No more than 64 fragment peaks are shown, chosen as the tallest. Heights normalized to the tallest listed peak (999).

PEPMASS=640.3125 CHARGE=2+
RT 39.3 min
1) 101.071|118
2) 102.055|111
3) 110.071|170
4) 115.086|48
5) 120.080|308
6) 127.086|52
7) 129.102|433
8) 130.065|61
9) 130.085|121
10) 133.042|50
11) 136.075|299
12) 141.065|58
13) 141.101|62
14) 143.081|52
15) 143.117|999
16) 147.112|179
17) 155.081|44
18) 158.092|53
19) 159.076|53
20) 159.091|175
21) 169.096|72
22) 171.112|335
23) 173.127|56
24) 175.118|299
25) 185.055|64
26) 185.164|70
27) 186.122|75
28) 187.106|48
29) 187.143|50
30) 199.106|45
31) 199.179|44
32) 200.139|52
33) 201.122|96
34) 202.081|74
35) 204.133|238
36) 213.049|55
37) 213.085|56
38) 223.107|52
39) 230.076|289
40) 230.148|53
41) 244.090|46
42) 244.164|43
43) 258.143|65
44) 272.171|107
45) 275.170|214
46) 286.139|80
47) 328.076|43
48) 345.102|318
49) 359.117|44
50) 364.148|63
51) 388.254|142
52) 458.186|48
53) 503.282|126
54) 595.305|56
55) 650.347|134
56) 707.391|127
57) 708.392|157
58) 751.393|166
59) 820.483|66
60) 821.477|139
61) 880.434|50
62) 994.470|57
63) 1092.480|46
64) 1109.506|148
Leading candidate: AVDNETFDLAGK
Conf.: confident
Other possibilities: none in contention
Modified residues: none
Chemical formula: C55H86N14O21
Matched intensity: 58%
Bonds covered: 10 of 11
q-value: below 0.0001
From protein: Uncharacterized protein (PHATRDRAFT_45609, B7FY95)
Location: 15-26
Taxon: Phaeodactylum tricornutum
Fragment assignments: 147.112 y1 +K, 204.133 y2 +G, 275.170 y3 +A, 388.254 y4 +L, 503.282 y5 +D, 650.347 y6 +F, 751.393 y7 +T, 880.434 y8 +E, 994.470 y9 +N, 1109.506 y10 +D, 171.112 b2 +AV, 286.139 b3 +D, 129.102 y1-H2O, 130.085 y1-NH3, 186.122 y2-H2O, 187.106 y2-NH3, 1092.480 y10-NH3, 143.117 a2, 258.143 a3, 202.081 int(DN-CO), 230.076 int(DN), 244.090 int(NE), 359.117 int(DNE), 364.148 int(TFD), 458.186 int(VDNE), 102.055 imm E, 120.080 imm F

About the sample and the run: The sample analysed here came from Phaeodactylum tricornutum. Conditions of this sample: material: cells. Proteolytic enzyme: trypsin. Measured on Q Exactive Plus.